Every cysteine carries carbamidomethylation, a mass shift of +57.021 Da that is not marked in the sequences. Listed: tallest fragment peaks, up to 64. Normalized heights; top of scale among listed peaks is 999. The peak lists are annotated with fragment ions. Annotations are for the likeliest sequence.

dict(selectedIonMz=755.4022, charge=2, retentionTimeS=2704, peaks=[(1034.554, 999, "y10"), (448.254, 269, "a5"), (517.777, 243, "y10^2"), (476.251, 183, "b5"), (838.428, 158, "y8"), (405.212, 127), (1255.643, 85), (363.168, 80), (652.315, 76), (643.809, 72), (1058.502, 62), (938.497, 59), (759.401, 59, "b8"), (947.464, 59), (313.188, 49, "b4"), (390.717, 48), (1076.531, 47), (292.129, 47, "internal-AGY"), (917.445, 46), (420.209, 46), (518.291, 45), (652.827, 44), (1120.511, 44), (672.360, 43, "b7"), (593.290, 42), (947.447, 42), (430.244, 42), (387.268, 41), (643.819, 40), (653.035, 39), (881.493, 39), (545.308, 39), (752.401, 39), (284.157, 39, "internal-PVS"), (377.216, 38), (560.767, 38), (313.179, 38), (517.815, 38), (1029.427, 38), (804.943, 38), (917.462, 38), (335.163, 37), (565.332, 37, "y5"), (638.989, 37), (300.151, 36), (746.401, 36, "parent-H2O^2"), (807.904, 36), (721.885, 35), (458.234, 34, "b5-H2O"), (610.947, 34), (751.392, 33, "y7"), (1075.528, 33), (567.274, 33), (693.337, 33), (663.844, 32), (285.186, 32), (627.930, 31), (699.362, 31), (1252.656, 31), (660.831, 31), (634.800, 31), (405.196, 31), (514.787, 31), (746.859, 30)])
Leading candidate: LAAGYPVSGEFGLTK
Confidence: probable
Intensity explained: 50% | Bond coverage: 5 of 14 | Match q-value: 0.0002 | Organism: Candidatus Lokiarchaeum | Order not fixed by the main ion series: L1-G4, P6-V7, G9-E10, F11-K15

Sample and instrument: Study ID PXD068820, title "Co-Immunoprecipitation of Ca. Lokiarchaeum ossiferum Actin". Sample species: Candidatus Lokiarchaeum ossiferum. Recorded for this sample: material: formaldehyde-crosslinked cell lysate; treatment: IgG beads (control); extract: immunoprecipitation, on-bead digest. Protease used: trypsin. The peptides were measured on timsTOF HT.